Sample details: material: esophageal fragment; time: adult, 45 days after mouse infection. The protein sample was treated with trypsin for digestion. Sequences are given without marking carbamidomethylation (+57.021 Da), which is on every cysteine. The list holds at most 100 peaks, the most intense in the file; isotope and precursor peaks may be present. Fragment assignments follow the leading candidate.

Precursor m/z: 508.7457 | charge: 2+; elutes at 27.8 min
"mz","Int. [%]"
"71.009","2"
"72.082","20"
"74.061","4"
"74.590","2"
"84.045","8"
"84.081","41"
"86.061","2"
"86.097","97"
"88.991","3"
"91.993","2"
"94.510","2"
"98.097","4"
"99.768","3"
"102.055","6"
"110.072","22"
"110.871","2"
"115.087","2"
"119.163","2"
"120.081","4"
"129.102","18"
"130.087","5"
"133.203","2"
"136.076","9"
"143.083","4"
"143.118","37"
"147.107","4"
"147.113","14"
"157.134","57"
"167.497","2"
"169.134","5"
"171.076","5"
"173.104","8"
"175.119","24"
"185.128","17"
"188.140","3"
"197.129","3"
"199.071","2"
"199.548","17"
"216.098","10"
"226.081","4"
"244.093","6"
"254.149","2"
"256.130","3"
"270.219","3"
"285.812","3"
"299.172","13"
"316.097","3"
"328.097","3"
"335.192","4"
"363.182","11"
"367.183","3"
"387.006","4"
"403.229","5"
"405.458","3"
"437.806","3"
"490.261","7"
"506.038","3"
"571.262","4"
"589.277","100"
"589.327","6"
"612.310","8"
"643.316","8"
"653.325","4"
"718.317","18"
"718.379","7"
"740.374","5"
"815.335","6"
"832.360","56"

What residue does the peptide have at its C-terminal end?
Arginine, R.

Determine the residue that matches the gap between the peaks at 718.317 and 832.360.
They sit 114.043 apart, and that matches asparagine (N) (residue mass 114.043).

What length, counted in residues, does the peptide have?
It has 9 residues.

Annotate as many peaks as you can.
y1 +R 175.12
y3 +MG 363.18
y5 +PE 589.28
y6 +E 718.32
y7 +N 832.36
b2 +AI 185.13
b3 +N 299.17
y5-H2O 571.26
y7-NH3 815.34
a2 157.13
internal NE-CO 216.10
internal NE-H2O 226.08
internal NE 244.09
E-H2O immonium 84.05
L/I immonium 86.10
E immonium 102.06

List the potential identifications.
* AINEPEMGR - 0.99

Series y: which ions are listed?
y1, y3, y5, y6 and y7.